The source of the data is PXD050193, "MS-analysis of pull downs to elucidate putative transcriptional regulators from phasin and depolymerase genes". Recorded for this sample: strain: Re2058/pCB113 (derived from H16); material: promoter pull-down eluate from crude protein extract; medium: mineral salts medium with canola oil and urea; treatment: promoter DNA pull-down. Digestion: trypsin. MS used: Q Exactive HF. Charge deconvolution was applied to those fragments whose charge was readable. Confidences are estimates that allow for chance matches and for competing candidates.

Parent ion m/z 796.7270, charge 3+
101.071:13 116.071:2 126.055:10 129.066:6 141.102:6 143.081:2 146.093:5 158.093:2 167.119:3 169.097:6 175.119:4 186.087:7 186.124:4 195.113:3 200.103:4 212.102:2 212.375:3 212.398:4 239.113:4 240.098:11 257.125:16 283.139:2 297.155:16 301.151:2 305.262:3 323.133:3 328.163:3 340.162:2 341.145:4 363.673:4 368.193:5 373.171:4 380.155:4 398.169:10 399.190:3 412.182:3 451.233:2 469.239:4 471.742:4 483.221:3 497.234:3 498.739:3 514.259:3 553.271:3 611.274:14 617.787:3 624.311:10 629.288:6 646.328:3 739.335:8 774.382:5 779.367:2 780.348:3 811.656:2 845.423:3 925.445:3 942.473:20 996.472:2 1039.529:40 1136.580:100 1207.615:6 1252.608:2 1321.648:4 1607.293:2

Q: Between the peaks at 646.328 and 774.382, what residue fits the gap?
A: gap=128.054; residue=glutamine (Q); residue mass=128.059

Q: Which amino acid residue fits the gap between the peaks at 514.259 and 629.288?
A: With a residue mass of 115.027, aspartate (D) matches the gap of 115.029.

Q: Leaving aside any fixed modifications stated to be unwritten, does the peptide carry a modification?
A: Modifications to report: none.

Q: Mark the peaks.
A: y1 at 175.12 | y6 at 646.33 | y7 at 774.38 | y8 at 845.42 | y9 at 942.47 | y9++ at 471.74 | y10 at 1039.53 | y11 at 1136.58 | y12 at 1207.62 | y13 at 1321.65 | b2 at 257.13 | b5 at 514.26 | b6 at 629.29 | b9 at 925.45 | b10 at 996.47 | b13 at 1252.61 | y1-NH3 at 158.09 | b2-H2O at 239.11 | b2-NH3 at 240.10 | b3-H2O at 340.16 | b3-NH3 at 341.15 | b4-NH3 at 398.17 | b5-NH3 at 497.23 | b6-H2O at 611.27 | b8-H2O at 779.37 | b8-NH3 at 780.35 | a1 at 101.07 | PA-CO internal at 141.10 | AA internal at 143.08 | PP-CO internal at 167.12 | PA internal at 169.10 | AN internal at 186.09 | PP internal at 195.11 | AQ internal at 200.10 | NAP internal at 283.14 | PAQ internal at 297.16 | QAQ internal at 328.16 | PAQA internal at 368.19 | TGVD internal at 373.17 | DPAQ internal at 412.18 | PAQAAN internal at 553.27

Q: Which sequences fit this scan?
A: QQTGVDPAQAANAPPPAQAQSGQR
How sure: near certain

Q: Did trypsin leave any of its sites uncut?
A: Missed cleavages: none.

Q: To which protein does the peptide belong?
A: YMGG-like Gly-zipper domain-containing protein (H16_A3626, Q0K5N8), residues 63 to 86.

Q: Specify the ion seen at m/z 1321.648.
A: m/z 1321.648 represents y13, namely the last 13 residues (NAPPPAQAQSGQR), charge 1+.